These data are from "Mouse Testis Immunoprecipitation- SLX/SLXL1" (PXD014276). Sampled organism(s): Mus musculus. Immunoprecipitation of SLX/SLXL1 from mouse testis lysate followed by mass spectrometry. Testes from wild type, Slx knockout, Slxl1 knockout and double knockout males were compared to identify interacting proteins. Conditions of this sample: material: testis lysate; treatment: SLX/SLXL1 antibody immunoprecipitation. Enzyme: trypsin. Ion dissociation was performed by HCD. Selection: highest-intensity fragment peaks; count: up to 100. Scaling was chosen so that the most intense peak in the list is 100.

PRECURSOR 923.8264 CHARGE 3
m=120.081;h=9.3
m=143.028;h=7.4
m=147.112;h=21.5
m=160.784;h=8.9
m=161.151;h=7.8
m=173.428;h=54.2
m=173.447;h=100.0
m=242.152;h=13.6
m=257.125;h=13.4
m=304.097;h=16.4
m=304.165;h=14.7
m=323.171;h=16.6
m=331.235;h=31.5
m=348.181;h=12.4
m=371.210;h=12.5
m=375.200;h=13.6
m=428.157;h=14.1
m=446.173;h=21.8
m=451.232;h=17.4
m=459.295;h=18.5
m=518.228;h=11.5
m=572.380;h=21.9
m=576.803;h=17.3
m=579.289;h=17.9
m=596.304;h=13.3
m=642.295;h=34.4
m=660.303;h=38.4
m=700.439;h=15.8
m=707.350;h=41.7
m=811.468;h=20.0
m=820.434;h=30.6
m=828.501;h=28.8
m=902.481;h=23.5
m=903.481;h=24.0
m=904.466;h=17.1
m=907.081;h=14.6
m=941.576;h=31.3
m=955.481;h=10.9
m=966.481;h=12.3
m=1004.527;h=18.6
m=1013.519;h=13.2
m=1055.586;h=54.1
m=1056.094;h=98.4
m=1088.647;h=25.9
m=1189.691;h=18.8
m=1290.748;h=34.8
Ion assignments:
147.112	y1 +K
331.235	y3 +AL
459.295	y4 +Q
572.380	y5 +L
700.439	y6 +Q
828.501	y7 +Q
941.576	y8 +L
1088.647	y9 +F
1189.691	y10 +T
1290.748	y11 +T
1055.586	y18^2
446.173	b5
660.303	b7 +LT
811.468	y7-NH3
428.157	b5-H2O
642.295	b7-H2O
304.097	int. MGD
323.171	int. PPQ
451.232	int. PPQQ
579.289	int. PPQQQ
707.350	int. PPQQQQ
120.081	imm F
1056.094	y18^2 13C
Best hit: AAMGDLTPPQQQQLTTFLQQLQALK
Confidence: 0.99
Other contenders: none close
Mods: none; Monoisotopic mass: 2768.4531 Da; Precursor error: +1.5 ppm; From protein: GRB10-interacting GYF protein 1 (Gigyf1, Q99MR1); Residues: 592-616; Protein's organism: Mus musculus; Measured neutral mass: 2768.457 Da